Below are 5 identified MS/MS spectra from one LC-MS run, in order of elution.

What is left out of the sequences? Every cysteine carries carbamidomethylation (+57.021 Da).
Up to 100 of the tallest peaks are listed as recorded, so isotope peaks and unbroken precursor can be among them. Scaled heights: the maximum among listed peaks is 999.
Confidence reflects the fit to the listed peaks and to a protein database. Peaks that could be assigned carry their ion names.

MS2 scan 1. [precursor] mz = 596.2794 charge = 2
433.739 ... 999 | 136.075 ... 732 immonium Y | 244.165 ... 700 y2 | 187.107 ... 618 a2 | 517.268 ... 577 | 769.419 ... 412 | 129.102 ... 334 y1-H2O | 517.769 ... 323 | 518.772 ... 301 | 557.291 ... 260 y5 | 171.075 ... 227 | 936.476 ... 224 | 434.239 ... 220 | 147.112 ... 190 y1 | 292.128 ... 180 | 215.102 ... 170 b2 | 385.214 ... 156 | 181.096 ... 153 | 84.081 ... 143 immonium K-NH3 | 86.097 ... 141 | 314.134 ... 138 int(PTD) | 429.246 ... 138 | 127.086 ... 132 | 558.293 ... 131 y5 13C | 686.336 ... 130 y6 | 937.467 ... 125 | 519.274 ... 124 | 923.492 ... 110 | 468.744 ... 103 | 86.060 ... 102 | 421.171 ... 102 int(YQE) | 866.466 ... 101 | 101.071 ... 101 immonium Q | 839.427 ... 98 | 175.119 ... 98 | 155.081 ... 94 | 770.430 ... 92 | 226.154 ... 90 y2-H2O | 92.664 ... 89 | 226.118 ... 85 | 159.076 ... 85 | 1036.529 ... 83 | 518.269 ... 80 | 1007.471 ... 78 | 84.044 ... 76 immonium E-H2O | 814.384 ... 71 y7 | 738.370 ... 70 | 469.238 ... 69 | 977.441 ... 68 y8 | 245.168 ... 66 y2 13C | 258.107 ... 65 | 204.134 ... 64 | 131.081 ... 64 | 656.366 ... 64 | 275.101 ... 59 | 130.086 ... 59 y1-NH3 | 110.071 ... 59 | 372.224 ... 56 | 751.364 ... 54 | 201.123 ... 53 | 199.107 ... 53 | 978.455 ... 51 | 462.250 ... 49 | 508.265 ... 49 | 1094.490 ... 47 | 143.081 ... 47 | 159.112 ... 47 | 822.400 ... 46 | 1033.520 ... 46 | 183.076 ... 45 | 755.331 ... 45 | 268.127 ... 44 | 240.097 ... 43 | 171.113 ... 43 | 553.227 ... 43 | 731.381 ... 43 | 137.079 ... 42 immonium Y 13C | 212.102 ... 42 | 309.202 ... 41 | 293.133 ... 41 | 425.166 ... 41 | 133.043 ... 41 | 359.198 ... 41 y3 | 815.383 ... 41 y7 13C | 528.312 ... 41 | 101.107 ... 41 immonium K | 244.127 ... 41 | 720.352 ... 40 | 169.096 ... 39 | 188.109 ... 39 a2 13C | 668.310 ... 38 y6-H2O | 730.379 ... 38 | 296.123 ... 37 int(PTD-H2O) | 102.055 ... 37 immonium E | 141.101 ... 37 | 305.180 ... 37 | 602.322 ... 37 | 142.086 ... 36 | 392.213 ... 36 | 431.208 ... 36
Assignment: DVYQEPTDPK (0.99)
Elemental formula: C52H78N12O20
Error: -1.1 ppm
Bond coverage: 7 of 9

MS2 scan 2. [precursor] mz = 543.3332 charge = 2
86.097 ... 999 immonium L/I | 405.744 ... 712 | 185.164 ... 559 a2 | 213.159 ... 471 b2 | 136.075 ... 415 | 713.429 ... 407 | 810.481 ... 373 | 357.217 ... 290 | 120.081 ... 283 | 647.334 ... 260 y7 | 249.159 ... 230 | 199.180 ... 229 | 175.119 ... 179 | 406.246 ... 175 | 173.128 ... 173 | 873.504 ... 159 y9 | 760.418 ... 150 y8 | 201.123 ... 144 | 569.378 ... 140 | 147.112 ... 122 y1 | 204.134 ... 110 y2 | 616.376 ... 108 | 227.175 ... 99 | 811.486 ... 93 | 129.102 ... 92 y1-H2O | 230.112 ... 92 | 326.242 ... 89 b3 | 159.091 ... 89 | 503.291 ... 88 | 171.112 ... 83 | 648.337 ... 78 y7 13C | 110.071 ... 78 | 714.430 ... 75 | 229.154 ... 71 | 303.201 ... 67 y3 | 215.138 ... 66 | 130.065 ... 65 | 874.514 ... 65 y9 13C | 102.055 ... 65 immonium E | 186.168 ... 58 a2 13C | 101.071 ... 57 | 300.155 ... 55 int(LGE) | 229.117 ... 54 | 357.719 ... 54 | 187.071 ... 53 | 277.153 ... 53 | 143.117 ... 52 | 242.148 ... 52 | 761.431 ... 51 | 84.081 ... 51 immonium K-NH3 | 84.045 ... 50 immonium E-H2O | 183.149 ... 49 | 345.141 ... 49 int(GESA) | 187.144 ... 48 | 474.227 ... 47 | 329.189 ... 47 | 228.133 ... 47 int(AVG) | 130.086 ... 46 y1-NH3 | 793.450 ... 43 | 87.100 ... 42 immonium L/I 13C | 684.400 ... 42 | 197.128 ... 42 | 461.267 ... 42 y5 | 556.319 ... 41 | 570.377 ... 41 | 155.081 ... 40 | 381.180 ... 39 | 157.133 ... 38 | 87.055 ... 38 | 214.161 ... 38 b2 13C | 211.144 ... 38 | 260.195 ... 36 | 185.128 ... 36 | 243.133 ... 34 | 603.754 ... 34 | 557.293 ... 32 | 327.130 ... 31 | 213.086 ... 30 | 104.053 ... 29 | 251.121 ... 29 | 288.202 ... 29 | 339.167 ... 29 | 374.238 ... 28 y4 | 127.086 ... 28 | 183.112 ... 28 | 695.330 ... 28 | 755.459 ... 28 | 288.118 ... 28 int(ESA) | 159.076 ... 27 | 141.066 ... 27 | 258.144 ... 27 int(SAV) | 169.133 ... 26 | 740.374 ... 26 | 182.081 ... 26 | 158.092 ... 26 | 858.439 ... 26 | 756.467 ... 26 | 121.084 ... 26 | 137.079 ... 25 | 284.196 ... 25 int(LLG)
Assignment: LVLLGESAVGK (0.99)
Elemental formula: C49H88N12O15
Error: +2.4 ppm
Bond coverage: 8 of 10

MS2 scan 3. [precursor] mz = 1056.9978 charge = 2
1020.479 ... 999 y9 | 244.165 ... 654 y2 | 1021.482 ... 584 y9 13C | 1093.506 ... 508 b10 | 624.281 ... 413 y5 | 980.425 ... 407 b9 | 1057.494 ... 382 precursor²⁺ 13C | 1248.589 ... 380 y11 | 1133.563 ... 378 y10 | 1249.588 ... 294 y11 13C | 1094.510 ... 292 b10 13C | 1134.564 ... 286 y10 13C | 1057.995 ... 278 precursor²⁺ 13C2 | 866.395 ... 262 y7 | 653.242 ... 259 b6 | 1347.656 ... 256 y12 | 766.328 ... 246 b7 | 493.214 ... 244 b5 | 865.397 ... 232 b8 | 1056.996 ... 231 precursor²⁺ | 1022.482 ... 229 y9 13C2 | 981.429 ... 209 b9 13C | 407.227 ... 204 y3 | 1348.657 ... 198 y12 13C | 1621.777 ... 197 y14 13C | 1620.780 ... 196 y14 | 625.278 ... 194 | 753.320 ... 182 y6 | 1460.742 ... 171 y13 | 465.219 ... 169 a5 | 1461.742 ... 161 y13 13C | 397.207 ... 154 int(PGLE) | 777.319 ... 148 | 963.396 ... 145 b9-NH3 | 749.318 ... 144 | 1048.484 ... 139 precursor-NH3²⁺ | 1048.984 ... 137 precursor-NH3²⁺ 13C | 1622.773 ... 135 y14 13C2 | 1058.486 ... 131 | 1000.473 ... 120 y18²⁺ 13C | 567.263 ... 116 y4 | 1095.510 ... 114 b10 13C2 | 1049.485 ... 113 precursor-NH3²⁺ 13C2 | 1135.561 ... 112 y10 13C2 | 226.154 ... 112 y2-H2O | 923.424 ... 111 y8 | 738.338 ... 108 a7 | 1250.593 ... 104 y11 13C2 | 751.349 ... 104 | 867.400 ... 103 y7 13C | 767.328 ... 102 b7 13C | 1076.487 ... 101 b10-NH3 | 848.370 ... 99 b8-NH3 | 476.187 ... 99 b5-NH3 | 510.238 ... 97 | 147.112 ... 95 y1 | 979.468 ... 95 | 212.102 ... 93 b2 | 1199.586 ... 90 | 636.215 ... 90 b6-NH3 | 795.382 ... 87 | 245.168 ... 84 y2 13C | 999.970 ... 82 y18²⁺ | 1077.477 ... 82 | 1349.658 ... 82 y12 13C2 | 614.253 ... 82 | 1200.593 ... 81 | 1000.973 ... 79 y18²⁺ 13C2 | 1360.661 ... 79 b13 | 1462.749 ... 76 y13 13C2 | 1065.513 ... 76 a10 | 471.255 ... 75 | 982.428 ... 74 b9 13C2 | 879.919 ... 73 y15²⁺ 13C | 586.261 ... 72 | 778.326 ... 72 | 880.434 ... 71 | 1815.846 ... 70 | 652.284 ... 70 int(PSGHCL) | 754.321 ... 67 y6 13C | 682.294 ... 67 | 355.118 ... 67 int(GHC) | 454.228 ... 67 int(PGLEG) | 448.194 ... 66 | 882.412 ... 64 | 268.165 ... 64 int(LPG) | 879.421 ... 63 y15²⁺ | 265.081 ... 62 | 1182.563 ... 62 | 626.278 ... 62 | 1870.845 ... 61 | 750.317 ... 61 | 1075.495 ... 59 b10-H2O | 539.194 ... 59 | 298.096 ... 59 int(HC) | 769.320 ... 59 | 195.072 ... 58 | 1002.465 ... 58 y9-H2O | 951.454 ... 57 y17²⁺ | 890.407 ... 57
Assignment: NPSGHCLVDLPGLEGCYPK (0.99)
Elemental formula: C91H141N25O29S2
Error: +2.0 ppm
Bond coverage: 17 of 18

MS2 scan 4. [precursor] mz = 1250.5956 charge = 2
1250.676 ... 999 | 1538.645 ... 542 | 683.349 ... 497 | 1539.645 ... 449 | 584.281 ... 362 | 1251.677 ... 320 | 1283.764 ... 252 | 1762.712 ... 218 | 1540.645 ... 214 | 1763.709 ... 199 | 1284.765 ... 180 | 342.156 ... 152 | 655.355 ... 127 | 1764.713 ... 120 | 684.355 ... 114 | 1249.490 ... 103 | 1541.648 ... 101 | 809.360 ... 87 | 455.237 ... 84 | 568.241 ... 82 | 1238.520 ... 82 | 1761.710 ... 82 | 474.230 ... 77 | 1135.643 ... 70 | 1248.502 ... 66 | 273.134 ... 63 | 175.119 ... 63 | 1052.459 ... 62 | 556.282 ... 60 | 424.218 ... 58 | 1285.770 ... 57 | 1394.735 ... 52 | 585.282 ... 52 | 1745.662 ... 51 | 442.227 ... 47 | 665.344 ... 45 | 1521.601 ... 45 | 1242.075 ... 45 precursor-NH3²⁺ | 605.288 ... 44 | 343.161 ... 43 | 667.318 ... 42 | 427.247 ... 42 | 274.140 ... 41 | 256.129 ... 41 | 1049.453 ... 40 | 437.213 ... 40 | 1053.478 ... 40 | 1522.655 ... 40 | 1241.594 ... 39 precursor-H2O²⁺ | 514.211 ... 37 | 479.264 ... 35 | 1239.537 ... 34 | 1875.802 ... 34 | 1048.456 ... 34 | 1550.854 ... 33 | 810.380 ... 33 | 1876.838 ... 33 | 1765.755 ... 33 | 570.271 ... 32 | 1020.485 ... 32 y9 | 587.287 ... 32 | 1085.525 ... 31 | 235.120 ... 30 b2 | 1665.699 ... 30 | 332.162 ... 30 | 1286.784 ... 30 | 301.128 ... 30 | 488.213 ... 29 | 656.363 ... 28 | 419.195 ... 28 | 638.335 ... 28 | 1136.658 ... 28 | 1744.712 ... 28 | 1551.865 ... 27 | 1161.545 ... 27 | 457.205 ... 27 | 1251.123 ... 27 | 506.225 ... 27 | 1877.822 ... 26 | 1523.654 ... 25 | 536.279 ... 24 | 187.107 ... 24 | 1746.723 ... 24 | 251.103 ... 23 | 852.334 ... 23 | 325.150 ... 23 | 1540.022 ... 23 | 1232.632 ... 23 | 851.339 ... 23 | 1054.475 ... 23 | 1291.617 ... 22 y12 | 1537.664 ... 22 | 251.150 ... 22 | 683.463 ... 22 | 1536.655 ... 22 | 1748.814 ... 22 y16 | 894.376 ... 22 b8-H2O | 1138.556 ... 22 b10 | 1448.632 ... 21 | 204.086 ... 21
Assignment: HPDSTTLCLIAAEAGLSEEETQK (0.90)
Elemental formula: C104H170N28O41S
Error: -1.3 ppm
Bond coverage: 5 of 22

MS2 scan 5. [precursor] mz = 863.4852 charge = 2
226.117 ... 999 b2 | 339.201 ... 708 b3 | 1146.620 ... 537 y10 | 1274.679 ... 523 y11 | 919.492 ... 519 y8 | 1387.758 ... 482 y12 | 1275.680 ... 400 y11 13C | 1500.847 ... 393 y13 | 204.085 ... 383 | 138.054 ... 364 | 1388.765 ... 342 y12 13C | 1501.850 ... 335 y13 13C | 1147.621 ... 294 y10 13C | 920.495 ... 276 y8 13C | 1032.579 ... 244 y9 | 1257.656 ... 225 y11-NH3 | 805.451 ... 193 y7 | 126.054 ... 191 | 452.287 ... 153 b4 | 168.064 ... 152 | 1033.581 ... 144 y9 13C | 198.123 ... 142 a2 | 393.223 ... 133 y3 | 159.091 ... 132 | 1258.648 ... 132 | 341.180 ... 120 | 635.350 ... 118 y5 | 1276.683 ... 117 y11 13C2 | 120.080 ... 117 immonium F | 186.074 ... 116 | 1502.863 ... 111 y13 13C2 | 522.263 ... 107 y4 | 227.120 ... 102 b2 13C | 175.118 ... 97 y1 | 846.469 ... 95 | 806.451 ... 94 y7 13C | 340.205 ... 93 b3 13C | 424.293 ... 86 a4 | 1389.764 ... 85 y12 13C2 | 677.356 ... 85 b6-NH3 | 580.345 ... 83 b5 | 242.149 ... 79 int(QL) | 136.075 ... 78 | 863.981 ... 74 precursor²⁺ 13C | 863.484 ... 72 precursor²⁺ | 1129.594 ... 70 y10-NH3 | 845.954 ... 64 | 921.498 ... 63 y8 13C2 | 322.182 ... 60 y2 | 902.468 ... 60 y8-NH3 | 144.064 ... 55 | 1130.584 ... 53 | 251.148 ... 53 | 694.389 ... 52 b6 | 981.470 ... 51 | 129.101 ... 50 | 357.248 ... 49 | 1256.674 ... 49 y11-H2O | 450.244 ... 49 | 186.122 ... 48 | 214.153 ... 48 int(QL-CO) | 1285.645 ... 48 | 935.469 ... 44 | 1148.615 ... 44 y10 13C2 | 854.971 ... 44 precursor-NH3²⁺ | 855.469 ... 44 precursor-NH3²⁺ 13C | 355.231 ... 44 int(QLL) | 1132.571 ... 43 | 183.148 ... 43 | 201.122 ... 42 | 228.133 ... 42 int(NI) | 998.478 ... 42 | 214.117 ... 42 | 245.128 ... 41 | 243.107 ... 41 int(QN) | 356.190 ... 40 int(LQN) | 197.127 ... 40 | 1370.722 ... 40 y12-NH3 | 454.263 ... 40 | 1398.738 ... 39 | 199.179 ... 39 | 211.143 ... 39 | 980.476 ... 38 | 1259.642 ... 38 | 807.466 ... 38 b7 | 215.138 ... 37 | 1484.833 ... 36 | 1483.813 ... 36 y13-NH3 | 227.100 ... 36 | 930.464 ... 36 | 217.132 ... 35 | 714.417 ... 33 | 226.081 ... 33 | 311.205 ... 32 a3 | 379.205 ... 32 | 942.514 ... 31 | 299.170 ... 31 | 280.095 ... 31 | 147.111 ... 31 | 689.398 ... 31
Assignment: PQLLQNINGIIEAFR (0.99)
Elemental formula: C78H128N22O22
Error: -0.9 ppm
Bond coverage: 12 of 14

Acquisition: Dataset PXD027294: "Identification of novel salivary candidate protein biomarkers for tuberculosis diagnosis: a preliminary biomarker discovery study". organism=Homo sapiens. The sample: material: saliva. Proteolysis: trypsin. Measured on Q Exactive (HCD).